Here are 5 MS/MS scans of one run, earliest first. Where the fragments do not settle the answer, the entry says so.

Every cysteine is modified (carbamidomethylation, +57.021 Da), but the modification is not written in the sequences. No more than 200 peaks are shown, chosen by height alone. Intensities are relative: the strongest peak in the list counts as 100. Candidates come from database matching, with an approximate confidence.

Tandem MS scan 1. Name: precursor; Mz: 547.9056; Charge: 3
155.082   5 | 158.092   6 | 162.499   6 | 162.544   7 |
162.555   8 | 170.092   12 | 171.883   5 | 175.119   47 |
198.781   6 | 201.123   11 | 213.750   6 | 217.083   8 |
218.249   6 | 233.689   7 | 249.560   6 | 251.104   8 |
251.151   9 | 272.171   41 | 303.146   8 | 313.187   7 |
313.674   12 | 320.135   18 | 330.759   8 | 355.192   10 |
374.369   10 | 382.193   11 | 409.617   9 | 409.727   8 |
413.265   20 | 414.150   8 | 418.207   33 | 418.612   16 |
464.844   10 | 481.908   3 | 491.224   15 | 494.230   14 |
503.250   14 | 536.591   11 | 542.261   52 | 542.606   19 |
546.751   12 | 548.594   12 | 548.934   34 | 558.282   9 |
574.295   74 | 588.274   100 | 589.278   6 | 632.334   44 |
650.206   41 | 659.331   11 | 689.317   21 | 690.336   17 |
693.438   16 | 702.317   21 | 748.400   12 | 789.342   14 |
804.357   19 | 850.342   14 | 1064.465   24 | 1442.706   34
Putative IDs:
1. YRPAS(ph)PTSGGPGGSDR	90%
PTMs: phosphorylation on S5; Elemental formula: C64H101N22O27P; Protein match: Adapter molecule crk (LOC113115033, A0A6P6QXW9); Measured neutral mass: 1640.695 Da
Fragment matches: 175.12 = y1+ +R, 491.22 = y5+, 588.27 = y6+ +P, 702.32 = y8+ +GG, 789.34 = y9+ +S, 494.23 = y11++ +PT, 158.09 = y1-NH3+, 303.15 = b2-NH3+, 589.28 = y6+ iso1

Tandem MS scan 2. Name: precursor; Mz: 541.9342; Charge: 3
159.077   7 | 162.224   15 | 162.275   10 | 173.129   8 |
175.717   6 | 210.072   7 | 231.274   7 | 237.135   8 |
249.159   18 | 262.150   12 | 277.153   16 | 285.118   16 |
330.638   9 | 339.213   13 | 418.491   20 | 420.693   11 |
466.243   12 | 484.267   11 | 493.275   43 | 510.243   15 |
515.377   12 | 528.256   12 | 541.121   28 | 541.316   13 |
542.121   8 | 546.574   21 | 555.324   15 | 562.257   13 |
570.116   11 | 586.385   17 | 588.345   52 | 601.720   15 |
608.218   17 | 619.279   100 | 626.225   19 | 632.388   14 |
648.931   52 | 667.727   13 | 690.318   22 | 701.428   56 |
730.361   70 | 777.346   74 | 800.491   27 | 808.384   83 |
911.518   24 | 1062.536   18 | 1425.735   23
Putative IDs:
1. RLS(ph)PLTVSAGGNESR	90%
PTMs: phosphorylation on S3; Elemental formula: C63H111N22O26P; Protein match: Leucine-rich repeat-containing protein 49 (lrrc49, A0A6P6LNV6); Measured neutral mass: 1622.781 Da
Fragment matches: 262.15 = y2+ +SR, 562.26 = y5+ +GNE, 619.28 = y6+ +G, 690.32 = y7+ +A, 777.35 = y8+ +S, 1062.54 = b10+, 339.21 = b3-H3PO4+, 730.36 = b6-H2O+

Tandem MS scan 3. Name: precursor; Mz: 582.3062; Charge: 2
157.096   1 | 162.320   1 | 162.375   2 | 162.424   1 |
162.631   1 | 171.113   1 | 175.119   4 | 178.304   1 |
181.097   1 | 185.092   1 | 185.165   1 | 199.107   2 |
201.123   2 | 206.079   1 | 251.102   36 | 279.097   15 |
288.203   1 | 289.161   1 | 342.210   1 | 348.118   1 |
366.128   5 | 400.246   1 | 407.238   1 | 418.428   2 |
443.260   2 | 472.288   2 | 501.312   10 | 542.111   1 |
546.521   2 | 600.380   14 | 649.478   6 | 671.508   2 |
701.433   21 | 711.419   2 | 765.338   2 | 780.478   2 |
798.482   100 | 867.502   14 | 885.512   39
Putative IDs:
1. DYSPTVNVLR	99%
PTMs: none; Elemental formula: C51H82N14O17; Measured neutral mass: 1162.598 Da
Fragment matches: 175.12 = y1+ +R, 288.20 = y2+ +L, 501.31 = y4+ +NV, 600.38 = y5+ +V, 701.43 = y6+ +T, 798.48 = y7+ +P, 885.51 = y8+ +S, 443.26 = y8++, 279.10 = b2+ +DY, 366.13 = b3+ +S, 342.21 = y6-H2O++, 780.48 = y7-H2O+, 867.50 = y8-H2O+, 348.12 = b3-H2O+, 251.10 = a2+, 157.10 = internal-SP-CO, 171.11 = internal-PT-CO, 181.10 = internal-PT-H2O, 185.09 = internal-SP, 199.11 = internal-PT, 201.12 = internal-TV

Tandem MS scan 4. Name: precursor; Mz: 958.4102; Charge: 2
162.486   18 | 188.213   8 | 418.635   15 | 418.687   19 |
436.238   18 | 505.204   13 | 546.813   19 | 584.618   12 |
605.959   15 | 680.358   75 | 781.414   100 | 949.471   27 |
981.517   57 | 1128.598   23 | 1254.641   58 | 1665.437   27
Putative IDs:
1. STQSCGS(ph)FSITPFTTSK	55%
2. STQS(ph)CGSFSITPFTTSK	20%
3. S(ph)TQSCGSFSITPFTTSK	10%
The fragments leave the site open.
Measured neutral mass: 1914.806 Da
Fragment matches under the best match: 436.24 = y4+, 680.36 = y6+ +PF, 781.41 = y7+ +T, 981.52 = y9+ +SI, 1128.60 = y10+ +F, 1254.64 = y12-H3PO4+

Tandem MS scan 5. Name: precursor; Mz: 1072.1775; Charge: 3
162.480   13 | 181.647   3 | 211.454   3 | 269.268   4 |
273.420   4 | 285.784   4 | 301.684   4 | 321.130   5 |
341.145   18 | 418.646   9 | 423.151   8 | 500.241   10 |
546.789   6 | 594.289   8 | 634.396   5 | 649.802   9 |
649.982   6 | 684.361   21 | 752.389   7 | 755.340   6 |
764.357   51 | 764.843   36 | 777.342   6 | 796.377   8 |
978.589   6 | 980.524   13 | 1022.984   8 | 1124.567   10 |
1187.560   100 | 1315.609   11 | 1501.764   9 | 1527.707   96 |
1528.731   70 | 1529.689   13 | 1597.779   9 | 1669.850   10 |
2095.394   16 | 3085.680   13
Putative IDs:
1. IPHLQYEVGSYDVSVPDQPGSFDAIHGMR	90%
PTMs: none; Elemental formula: C143H212N38O45S; Measured neutral mass: 3213.511 Da
Fragment matches: 500.24 = y4+, 684.36 = y6+ +AI, 1187.56 = y11+, 594.29 = y11++, 1315.61 = y12+ +Q, 1527.71 = y14+ +PD, 764.36 = y14++, 980.52 = b8+, 1124.57 = b10+ +GS, 649.80 = y12-NH3++, 755.34 = y14-H2O++, 1669.85 = b15-H2O+, 341.15 = internal-PDQ, 423.15 = internal-GSYD

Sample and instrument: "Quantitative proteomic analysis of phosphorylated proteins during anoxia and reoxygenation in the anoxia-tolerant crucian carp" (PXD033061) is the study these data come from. Sample species: Carassius carassius. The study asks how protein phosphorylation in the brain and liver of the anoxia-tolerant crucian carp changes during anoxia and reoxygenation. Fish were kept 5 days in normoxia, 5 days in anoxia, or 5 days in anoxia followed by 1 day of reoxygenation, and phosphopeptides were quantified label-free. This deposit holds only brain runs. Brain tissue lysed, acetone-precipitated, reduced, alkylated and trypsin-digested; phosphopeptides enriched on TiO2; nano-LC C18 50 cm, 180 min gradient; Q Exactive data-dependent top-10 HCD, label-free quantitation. Experimental condition: material: brain; extract: phosphopeptides (TiO2 enrichment). Digestion: trypsin. Analysis was carried out on Q Exactive.